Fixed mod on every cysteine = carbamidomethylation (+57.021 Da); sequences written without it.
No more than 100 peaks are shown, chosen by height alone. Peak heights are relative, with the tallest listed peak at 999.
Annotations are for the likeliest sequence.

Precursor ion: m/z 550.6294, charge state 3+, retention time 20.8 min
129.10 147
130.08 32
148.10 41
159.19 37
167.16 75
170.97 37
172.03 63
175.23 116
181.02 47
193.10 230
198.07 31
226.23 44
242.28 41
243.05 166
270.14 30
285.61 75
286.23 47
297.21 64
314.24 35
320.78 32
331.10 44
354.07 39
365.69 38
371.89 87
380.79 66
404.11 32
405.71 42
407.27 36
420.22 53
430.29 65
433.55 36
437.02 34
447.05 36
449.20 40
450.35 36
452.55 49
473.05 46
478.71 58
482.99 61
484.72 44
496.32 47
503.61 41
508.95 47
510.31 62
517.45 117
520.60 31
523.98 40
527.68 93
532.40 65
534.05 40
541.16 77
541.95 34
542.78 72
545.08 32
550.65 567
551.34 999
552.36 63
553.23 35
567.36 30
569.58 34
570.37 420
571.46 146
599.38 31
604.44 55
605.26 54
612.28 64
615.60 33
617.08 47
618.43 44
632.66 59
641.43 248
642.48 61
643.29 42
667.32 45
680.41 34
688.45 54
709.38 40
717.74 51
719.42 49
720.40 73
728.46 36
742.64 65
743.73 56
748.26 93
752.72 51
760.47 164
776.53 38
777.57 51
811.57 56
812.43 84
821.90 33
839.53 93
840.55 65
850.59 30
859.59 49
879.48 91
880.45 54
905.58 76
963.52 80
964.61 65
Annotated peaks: y1 175.23 | b3 297.21 | b7²⁺ 320.78 | b5-H2O 407.27 | y8²⁺ 420.22 | b12²⁺ 541.16 | y5 570.37 | y5 M+1 571.46 | y6 641.43 | y6 M+1 642.48 | y7 742.64 | b9 811.57 | y8 839.53 | y8 M+1 840.55
Possible identities:
  KAPAGSQGNPTAPALNR (firm)
Modifications: none; Theoretical neutral mass: 1648.8645 Da; Precursor error: +1.1 ppm; Matched intensity: 20%; Backbone bonds with an ion: 7 of 16; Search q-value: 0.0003; Organism: Methylorubrum extorquens; Measured neutral mass: 1648.866 Da

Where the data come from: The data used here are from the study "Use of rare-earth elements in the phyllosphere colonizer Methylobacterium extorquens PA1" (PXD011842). The sample material stems from Methylorubrum extorquens PA1. Recorded for this sample: strain: PA1; material: bacterial cells. Peptides were produced with trypsin as the protease. How were the spectra acquired? On Orbitrap Fusion, using HCD. Fragment masses are of low resolution, good to about 0.5 m/z.